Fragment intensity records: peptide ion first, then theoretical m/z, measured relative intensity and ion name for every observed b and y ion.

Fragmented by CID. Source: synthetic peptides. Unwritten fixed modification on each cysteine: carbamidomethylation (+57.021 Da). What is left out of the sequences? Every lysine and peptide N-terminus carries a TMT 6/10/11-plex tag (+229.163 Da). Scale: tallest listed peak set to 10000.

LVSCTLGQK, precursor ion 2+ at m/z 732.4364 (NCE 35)
m/z 343.254 intensity 5498 assignment b1
m/z 376.276 intensity 4399 assignment y1
m/z 442.323 intensity 5298 assignment b2
m/z 504.334 intensity 1600 assignment y2
m/z 511.779 intensity 100 assignment y7 2+
m/z 529.355 intensity 1801 assignment b3
m/z 561.356 intensity 6001 assignment y3
m/z 674.440 intensity 2400 assignment y4
m/z 689.385 intensity 1600 assignment b4
m/z 775.488 intensity 1700 assignment y5
m/z 790.433 intensity 2500 assignment b5
m/z 903.517 intensity 2300 assignment b6
m/z 935.518 intensity 2100 assignment y6
m/z 960.539 intensity 2000 assignment b7
m/z 1022.550 intensity 10000 assignment y7
m/z 1088.597 intensity 2800 assignment b8
m/z 1121.619 intensity 5400 assignment y8

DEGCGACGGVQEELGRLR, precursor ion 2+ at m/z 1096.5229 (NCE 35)
m/z 345.197 intensity 400 assignment b1
m/z 474.240 intensity 300 assignment b2
m/z 614.410 intensity 400 assignment y5
m/z 691.292 intensity 200 assignment b4
m/z 743.452 intensity 500 assignment y6
m/z 748.313 intensity 200 assignment b5
m/z 751.381 intensity 100 assignment y14 2+
m/z 819.350 intensity 300 assignment b6
m/z 831.396 intensity 100 assignment y15 2+
m/z 859.907 intensity 2800 assignment y16 2+
m/z 924.428 intensity 10000 assignment y17 2+
m/z 952.925 intensity 300 assignment b16 2+
m/z 979.381 intensity 300 assignment b7
m/z 1000.553 intensity 200 assignment y8
m/z 1009.467 intensity 800 assignment b17 2+
m/z 1036.403 intensity 300 assignment b8
m/z 1156.643 intensity 100 assignment y10
m/z 1192.492 intensity 300 assignment b10
m/z 1213.665 intensity 200 assignment y11
m/z 1320.551 intensity 300 assignment b11
m/z 1373.695 intensity 100 assignment y12
m/z 1449.594 intensity 500 assignment b12
m/z 1501.754 intensity 100 assignment y14
m/z 1578.636 intensity 400 assignment b13
m/z 1691.720 intensity 200 assignment b14
m/z 1718.806 intensity 200 assignment y16
m/z 1847.849 intensity 100 assignment y17

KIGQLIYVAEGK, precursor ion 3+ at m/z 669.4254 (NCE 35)
m/z 376.276 intensity 800 assignment y1
m/z 433.297 intensity 2700 assignment y2
m/z 443.300 intensity 1100 assignment b4 2+
m/z 448.258 intensity 300 assignment y6 2+
m/z 499.842 intensity 4099 assignment b5 2+
m/z 504.800 intensity 200 assignment y7 2+
m/z 556.384 intensity 9199 assignment b6 2+
m/z 561.342 intensity 200 assignment y8 2+
m/z 562.340 intensity 2700 assignment y3
m/z 587.428 intensity 200 assignment b1
m/z 633.377 intensity 4800 assignment y4
m/z 637.915 intensity 10000 assignment b7 2+
m/z 653.882 intensity 500 assignment y10 2+
m/z 687.450 intensity 5400 assignment b8 2+
m/z 722.968 intensity 4500 assignment b9 2+
m/z 732.445 intensity 2300 assignment y5
m/z 757.534 intensity 200 assignment b3
m/z 787.490 intensity 3601 assignment b10 2+
m/z 816.000 intensity 600 assignment b11 2+
m/z 885.592 intensity 100 assignment b4
m/z 895.509 intensity 2700 assignment y6
m/z 998.676 intensity 200 assignment b5
m/z 1008.593 intensity 500 assignment y7
m/z 1111.760 intensity 300 assignment b6

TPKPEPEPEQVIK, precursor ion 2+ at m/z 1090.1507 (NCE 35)
m/z 331.218 intensity 200 assignment b1
m/z 376.276 intensity 800 assignment y1
m/z 489.360 intensity 600 assignment y2
m/z 588.428 intensity 300 assignment y3
m/z 619.363 intensity 200 assignment b7 2+
m/z 716.487 intensity 700 assignment y4
m/z 732.411 intensity 200 assignment b9 2+
m/z 785.529 intensity 2100 assignment b3
m/z 796.440 intensity 800 assignment b10 2+
m/z 845.974 intensity 1000 assignment b11 2+
m/z 876.519 intensity 200 assignment y11 2+
m/z 902.516 intensity 700 assignment b12 2+
m/z 925.045 intensity 10000 assignment y12 2+
m/z 942.582 intensity 3000 assignment y6
m/z 1011.624 intensity 2800 assignment b5
m/z 1168.677 intensity 2400 assignment y8
m/z 1237.719 intensity 1300 assignment b7
m/z 1394.773 intensity 2900 assignment y10
m/z 1463.815 intensity 400 assignment b9
m/z 1591.873 intensity 200 assignment b10
m/z 1690.942 intensity 300 assignment b11
m/z 1804.026 intensity 500 assignment b12
m/z 1849.083 intensity 600 assignment y12

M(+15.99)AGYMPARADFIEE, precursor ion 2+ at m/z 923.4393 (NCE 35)
m/z 377.206 intensity 400 assignment b1
m/z 390.187 intensity 100 assignment y3
m/z 448.243 intensity 300 assignment b2
m/z 505.264 intensity 200 assignment b3
m/z 537.255 intensity 400 assignment y4
m/z 562.283 intensity 600 assignment b8 2+
m/z 589.779 intensity 100 assignment y10 2+
m/z 597.802 intensity 500 assignment b9 2+
m/z 652.282 intensity 700 assignment y5
m/z 655.315 intensity 10000 assignment b10 2+
m/z 668.328 intensity 900 assignment b4
m/z 671.311 intensity 300 assignment y11 2+
m/z 699.822 intensity 1200 assignment y12 2+
m/z 723.320 intensity 200 assignment y6
m/z 728.849 intensity 2300 assignment b11 2+
m/z 735.340 intensity 2000 assignment y13 2+
m/z 799.368 intensity 3201 assignment b5
m/z 879.421 intensity 1000 assignment y7
m/z 896.421 intensity 500 assignment b6
m/z 950.458 intensity 100 assignment y8
m/z 967.458 intensity 400 assignment b7
m/z 1047.510 intensity 3101 assignment y9
m/z 1123.559 intensity 200 assignment b8
m/z 1178.551 intensity 1000 assignment y10
m/z 1194.596 intensity 400 assignment b9
m/z 1309.623 intensity 300 assignment b10
m/z 1341.614 intensity 400 assignment y11
m/z 1398.636 intensity 900 assignment y12
m/z 1456.691 intensity 300 assignment b11
m/z 1469.673 intensity 1400 assignment y13
m/z 1569.776 intensity 300 assignment b12

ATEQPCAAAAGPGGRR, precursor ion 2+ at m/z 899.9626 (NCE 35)
m/z 301.207 intensity 588 assignment b1
m/z 331.220 intensity 392 assignment y2
m/z 388.242 intensity 196 assignment y3
m/z 402.255 intensity 392 assignment b2
m/z 406.728 intensity 588 assignment y9 2+
m/z 445.263 intensity 196 assignment y4
m/z 522.262 intensity 392 assignment y11 2+
m/z 531.298 intensity 7451 assignment b3
m/z 542.316 intensity 1372 assignment y5
m/z 599.337 intensity 1372 assignment y6
m/z 634.817 intensity 3530 assignment y13 2+
m/z 659.356 intensity 6470 assignment b4
m/z 670.374 intensity 980 assignment y7
m/z 699.339 intensity 588 assignment y14 2+
m/z 741.411 intensity 588 assignment y8
m/z 749.863 intensity 1177 assignment y15 2+
m/z 756.409 intensity 392 assignment b5
m/z 812.449 intensity 10000 assignment y9
m/z 883.486 intensity 9019 assignment y10
m/z 916.440 intensity 1177 assignment b6
m/z 987.477 intensity 1372 assignment b7
m/z 1043.516 intensity 196 assignment y11
m/z 1058.514 intensity 2157 assignment b8
m/z 1129.551 intensity 1372 assignment b9
m/z 1140.569 intensity 3137 assignment y12
m/z 1200.588 intensity 2744 assignment b10
m/z 1257.609 intensity 1177 assignment b11
m/z 1268.628 intensity 3530 assignment y13
m/z 1411.684 intensity 196 assignment b13
m/z 1468.705 intensity 784 assignment b14
m/z 1498.718 intensity 588 assignment y15
m/z 1624.806 intensity 10000 assignment b15

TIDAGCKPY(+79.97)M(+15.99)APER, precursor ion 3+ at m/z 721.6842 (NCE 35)
m/z 331.218 intensity 500 assignment b1
m/z 401.214 intensity 900 assignment y3
m/z 444.302 intensity 500 assignment b2
m/z 472.251 intensity 500 assignment y4
m/z 480.188 intensity 200 assignment y7 2+
m/z 559.329 intensity 9102 assignment b3
m/z 602.842 intensity 9399 assignment b7 2+
m/z 619.287 intensity 100 assignment y5
m/z 630.366 intensity 700 assignment b4
m/z 651.368 intensity 200 assignment b8 2+
m/z 658.817 intensity 1600 assignment y8 2+
m/z 687.387 intensity 600 assignment b5
m/z 738.833 intensity 100 assignment y9 2+
m/z 767.343 intensity 500 assignment y10 2+
m/z 772.883 intensity 700 assignment b9 2+
m/z 802.862 intensity 10000 assignment y11 2+
m/z 846.401 intensity 800 assignment b10 2+
m/z 847.418 intensity 900 assignment b6
m/z 860.375 intensity 500 assignment y12 2+
m/z 862.316 intensity 100 assignment y6
m/z 881.919 intensity 1801 assignment b11 2+
m/z 916.917 intensity 600 assignment y13 2+
m/z 930.445 intensity 200 assignment b12 2+
m/z 959.369 intensity 4099 assignment y7
m/z 994.967 intensity 2800 assignment b13 2+
m/z 1204.676 intensity 500 assignment b7

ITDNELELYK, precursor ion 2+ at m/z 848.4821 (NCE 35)
m/z 343.254 intensity 2000 assignment b1
m/z 376.276 intensity 2700 assignment y1
m/z 444.302 intensity 1000 assignment b2
m/z 539.339 intensity 3799 assignment y2
m/z 559.329 intensity 9702 assignment b3
m/z 652.423 intensity 4900 assignment y3
m/z 673.372 intensity 900 assignment b4
m/z 781.466 intensity 3000 assignment y4
m/z 802.414 intensity 4099 assignment b5
m/z 894.550 intensity 3101 assignment y5
m/z 915.498 intensity 2000 assignment b6
m/z 1023.592 intensity 900 assignment y6
m/z 1044.541 intensity 5200 assignment b7
m/z 1137.635 intensity 10000 assignment y7
m/z 1157.625 intensity 3101 assignment b8
m/z 1252.662 intensity 1400 assignment y8
m/z 1320.688 intensity 2200 assignment b9
m/z 1353.710 intensity 4500 assignment y9

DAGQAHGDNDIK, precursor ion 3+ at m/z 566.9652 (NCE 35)
m/z 345.197 intensity 5601 assignment b1
m/z 359.718 intensity 1700 assignment y4 2+
m/z 376.276 intensity 7300 assignment y1
m/z 405.209 intensity 6201 assignment b6 2+
m/z 416.234 intensity 500 assignment b2
m/z 417.232 intensity 200 assignment y5 2+
m/z 433.720 intensity 2600 assignment b7 2+
m/z 445.743 intensity 200 assignment y6 2+
m/z 473.256 intensity 300 assignment b3
m/z 489.360 intensity 6899 assignment y2
m/z 491.233 intensity 4800 assignment b8 2+
m/z 514.272 intensity 5000 assignment y7 2+
m/z 548.254 intensity 4399 assignment b9 2+
m/z 549.791 intensity 3201 assignment y8 2+
m/z 601.314 intensity 2200 assignment b4
m/z 604.387 intensity 2100 assignment y3
m/z 605.768 intensity 10000 assignment b10 2+
m/z 613.820 intensity 500 assignment y9 2+
m/z 642.331 intensity 300 assignment y10 2+
m/z 662.310 intensity 2300 assignment b11 2+
m/z 672.351 intensity 8301 assignment b5
m/z 677.849 intensity 7598 assignment y11 2+
m/z 718.430 intensity 3101 assignment y4
m/z 809.410 intensity 600 assignment b6
m/z 833.457 intensity 1600 assignment y5
m/z 866.432 intensity 600 assignment b7
m/z 890.478 intensity 6602 assignment y6
m/z 1027.537 intensity 200 assignment y7
m/z 1098.574 intensity 200 assignment y8

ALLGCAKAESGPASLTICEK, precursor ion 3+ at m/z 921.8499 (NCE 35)
m/z 301.207 intensity 1000 assignment b1
m/z 376.276 intensity 3701 assignment y1
m/z 414.291 intensity 2500 assignment b2
m/z 440.244 intensity 200 assignment y5 2+
m/z 496.786 intensity 100 assignment y6 2+
m/z 505.318 intensity 900 assignment y2
m/z 527.375 intensity 1100 assignment b3
m/z 540.302 intensity 100 assignment y7 2+
m/z 575.821 intensity 300 assignment y8 2+
m/z 584.397 intensity 500 assignment b4
m/z 586.865 intensity 800 assignment b7 2+
m/z 622.383 intensity 1200 assignment b8 2+
m/z 624.347 intensity 300 assignment y9 2+
m/z 652.858 intensity 500 assignment y10 2+
m/z 665.349 intensity 2500 assignment y3
m/z 696.374 intensity 200 assignment y11 2+
m/z 730.421 intensity 500 assignment b10 2+
m/z 744.428 intensity 900 assignment b5
m/z 758.932 intensity 700 assignment b11 2+
m/z 760.895 intensity 500 assignment y12 2+
m/z 778.433 intensity 1600 assignment y4
m/z 796.414 intensity 400 assignment y13 2+
m/z 807.458 intensity 1000 assignment b12 2+
m/z 815.465 intensity 1000 assignment b6
m/z 842.976 intensity 2700 assignment b13 2+
m/z 879.481 intensity 3301 assignment y5
m/z 886.492 intensity 10000 assignment b14 2+
m/z 943.034 intensity 1300 assignment b15 2+
m/z 975.043 intensity 800 assignment y14 2+
m/z 992.565 intensity 1200 assignment y6
m/z 993.558 intensity 2100 assignment b16 2+
m/z 1010.561 intensity 1000 assignment y15 2+
m/z 1050.100 intensity 500 assignment b17 2+
m/z 1079.597 intensity 1200 assignment y7
m/z 1090.576 intensity 700 assignment y16 2+
m/z 1119.087 intensity 2300 assignment y17 2+
m/z 1130.116 intensity 700 assignment b18 2+
m/z 1150.634 intensity 400 assignment y8
m/z 1172.723 intensity 400 assignment b7
m/z 1175.629 intensity 1100 assignment y18 2+
m/z 1194.637 intensity 1300 assignment b19 2+
m/z 1232.171 intensity 1000 assignment y19 2+
m/z 1243.760 intensity 400 assignment b8
m/z 1247.687 intensity 1100 assignment y9
m/z 1304.708 intensity 5298 assignment y10
m/z 1372.802 intensity 500 assignment b9
m/z 1391.740 intensity 1100 assignment y11
m/z 1459.834 intensity 200 assignment b10
m/z 1516.856 intensity 200 assignment b11
m/z 1520.783 intensity 300 assignment y12
m/z 1591.820 intensity 400 assignment y13
m/z 1613.909 intensity 800 assignment b12
m/z 1684.946 intensity 2000 assignment b13

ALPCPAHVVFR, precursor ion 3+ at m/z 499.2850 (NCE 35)
m/z 175.119 intensity 700 assignment y1
m/z 301.207 intensity 800 assignment b1
m/z 322.187 intensity 1899 assignment y2
m/z 329.195 intensity 7798 assignment y5 2+
m/z 364.714 intensity 600 assignment y6 2+
m/z 413.240 intensity 7402 assignment y7 2+
m/z 414.291 intensity 8599 assignment b2
m/z 421.256 intensity 5000 assignment y3
m/z 488.765 intensity 9302 assignment b7 2+
m/z 493.255 intensity 1600 assignment y8 2+
m/z 511.344 intensity 200 assignment b3
m/z 520.324 intensity 7202 assignment y4
m/z 538.300 intensity 3601 assignment b8 2+
m/z 541.782 intensity 800 assignment y9 2+
m/z 587.834 intensity 2100 assignment b9 2+
m/z 598.324 intensity 700 assignment y10 2+
m/z 657.383 intensity 8301 assignment y5
m/z 661.368 intensity 1400 assignment b10 2+
m/z 671.375 intensity 10000 assignment b4
m/z 728.420 intensity 1400 assignment y6
m/z 825.473 intensity 5601 assignment y7
m/z 839.465 intensity 3899 assignment b6
m/z 985.504 intensity 200 assignment y8

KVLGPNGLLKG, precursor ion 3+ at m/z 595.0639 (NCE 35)
m/z 294.218 intensity 3182 assignment b1 2+
m/z 330.236 intensity 5000 assignment y4 2+
m/z 343.752 intensity 6364 assignment b2 2+
m/z 358.747 intensity 682 assignment y5 2+
m/z 400.294 intensity 10000 assignment b3 2+
m/z 428.805 intensity 7048 assignment b4 2+
m/z 433.297 intensity 5227 assignment y2
m/z 464.295 intensity 1591 assignment y7 2+
m/z 477.331 intensity 1137 assignment b5 2+
m/z 492.806 intensity 682 assignment y8 2+
m/z 534.352 intensity 4320 assignment b6 2+
m/z 546.381 intensity 8639 assignment y3
m/z 549.348 intensity 1591 assignment y9 2+
m/z 562.863 intensity 9093 assignment b7 2+
m/z 587.428 intensity 1364 assignment b1
m/z 619.405 intensity 5227 assignment b8 2+
m/z 659.465 intensity 1591 assignment y4
m/z 675.947 intensity 5000 assignment b9 2+
m/z 686.497 intensity 1818 assignment b2
m/z 716.487 intensity 3636 assignment y5
m/z 799.581 intensity 2500 assignment b3
m/z 830.530 intensity 1364 assignment y6
m/z 856.602 intensity 2500 assignment b4
m/z 927.582 intensity 2500 assignment y7
m/z 984.604 intensity 4320 assignment y8
m/z 1067.698 intensity 227 assignment b6
m/z 1097.688 intensity 1137 assignment y9
m/z 1196.756 intensity 454 assignment y10
m/z 1237.803 intensity 454 assignment b8
m/z 1350.887 intensity 227 assignment b9

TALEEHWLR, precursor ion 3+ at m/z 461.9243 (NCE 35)
m/z 175.119 intensity 1600 assignment y1
m/z 288.203 intensity 2500 assignment y2
m/z 306.174 intensity 5698 assignment y4 2+
m/z 331.218 intensity 300 assignment b1
m/z 370.696 intensity 1500 assignment y5 2+
m/z 402.255 intensity 2500 assignment b2
m/z 435.217 intensity 900 assignment y6 2+
m/z 455.745 intensity 2000 assignment b6 2+
m/z 474.282 intensity 10000 assignment y3
m/z 491.759 intensity 300 assignment y7 2+
m/z 515.339 intensity 3899 assignment b3
m/z 527.277 intensity 600 assignment y8 2+
m/z 548.785 intensity 1100 assignment b7 2+
m/z 605.327 intensity 1400 assignment b8 2+
m/z 611.341 intensity 3701 assignment y4
m/z 644.382 intensity 8301 assignment b4
m/z 740.384 intensity 1200 assignment y5
m/z 773.424 intensity 4700 assignment b5
m/z 869.426 intensity 400 assignment y6
m/z 910.483 intensity 300 assignment b6

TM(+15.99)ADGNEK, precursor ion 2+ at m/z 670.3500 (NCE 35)
m/z 331.218 intensity 1700 assignment b1
m/z 376.276 intensity 3301 assignment y1
m/z 431.727 intensity 100 assignment y6 2+
m/z 478.253 intensity 500 assignment b2
m/z 505.318 intensity 800 assignment y2
m/z 549.290 intensity 400 assignment b3
m/z 619.361 intensity 200 assignment y3
m/z 664.317 intensity 6299 assignment b4
m/z 676.383 intensity 10000 assignment y4
m/z 721.339 intensity 100 assignment b5
m/z 791.410 intensity 1400 assignment y5
m/z 835.382 intensity 600 assignment b6
m/z 862.447 intensity 900 assignment y6
m/z 964.424 intensity 2000 assignment b7
m/z 1009.482 intensity 1200 assignment y7